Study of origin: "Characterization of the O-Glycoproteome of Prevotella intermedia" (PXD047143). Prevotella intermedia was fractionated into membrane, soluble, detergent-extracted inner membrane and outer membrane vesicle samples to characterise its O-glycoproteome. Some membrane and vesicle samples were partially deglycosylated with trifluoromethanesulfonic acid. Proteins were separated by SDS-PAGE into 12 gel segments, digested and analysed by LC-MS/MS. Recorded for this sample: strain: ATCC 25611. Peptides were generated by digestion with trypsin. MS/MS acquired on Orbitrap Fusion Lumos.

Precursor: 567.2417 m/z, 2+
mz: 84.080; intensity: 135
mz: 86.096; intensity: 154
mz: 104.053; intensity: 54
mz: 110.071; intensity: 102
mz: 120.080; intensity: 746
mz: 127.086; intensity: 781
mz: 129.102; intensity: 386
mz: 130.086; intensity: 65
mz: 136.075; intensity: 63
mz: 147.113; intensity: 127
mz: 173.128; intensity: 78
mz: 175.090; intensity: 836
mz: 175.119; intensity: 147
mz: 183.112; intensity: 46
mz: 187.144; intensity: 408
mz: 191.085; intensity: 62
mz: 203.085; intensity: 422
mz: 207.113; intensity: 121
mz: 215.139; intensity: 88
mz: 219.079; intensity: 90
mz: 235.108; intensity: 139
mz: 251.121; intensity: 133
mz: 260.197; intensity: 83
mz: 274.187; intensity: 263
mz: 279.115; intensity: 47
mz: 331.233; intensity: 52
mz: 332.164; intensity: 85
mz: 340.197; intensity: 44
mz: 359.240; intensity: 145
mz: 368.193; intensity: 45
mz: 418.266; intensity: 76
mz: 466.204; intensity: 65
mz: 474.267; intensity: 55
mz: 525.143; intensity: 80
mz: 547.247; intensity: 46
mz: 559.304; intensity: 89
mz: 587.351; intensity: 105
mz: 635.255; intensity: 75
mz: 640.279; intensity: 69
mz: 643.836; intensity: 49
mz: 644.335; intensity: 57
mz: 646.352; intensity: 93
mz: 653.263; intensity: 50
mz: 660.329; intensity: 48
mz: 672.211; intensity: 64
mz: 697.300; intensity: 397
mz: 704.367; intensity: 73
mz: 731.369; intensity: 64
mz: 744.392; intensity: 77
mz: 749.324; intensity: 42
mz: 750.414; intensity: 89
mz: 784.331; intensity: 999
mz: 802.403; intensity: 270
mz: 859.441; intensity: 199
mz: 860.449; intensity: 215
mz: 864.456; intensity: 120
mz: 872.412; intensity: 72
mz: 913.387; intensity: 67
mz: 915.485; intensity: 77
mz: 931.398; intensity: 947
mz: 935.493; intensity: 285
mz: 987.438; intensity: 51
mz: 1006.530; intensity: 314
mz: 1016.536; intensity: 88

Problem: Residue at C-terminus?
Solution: K, that is, lysine.

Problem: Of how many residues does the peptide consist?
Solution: A total of 10 residues.

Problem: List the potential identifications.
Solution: AMFSGC[Cysteinyl]SALK
Chance of being right: 90%

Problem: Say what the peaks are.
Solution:
84.08  imm(K-NH3)
86.10  imm(L/I)
104.05  imm(M)
120.08  imm(F)
129.10  y1-H2O
130.09  y1-NH3
147.11  y1
175.09  a2
203.09  b2
207.11  int FS-CO
235.11  int FS
251.12  int MF-CO
260.20  y2
279.12  int MF
331.23  y3
418.27  y4
466.20  y8(2+)
640.28  y5
697.30  y6
784.33  y7
913.39  y8-H2O
931.40  y8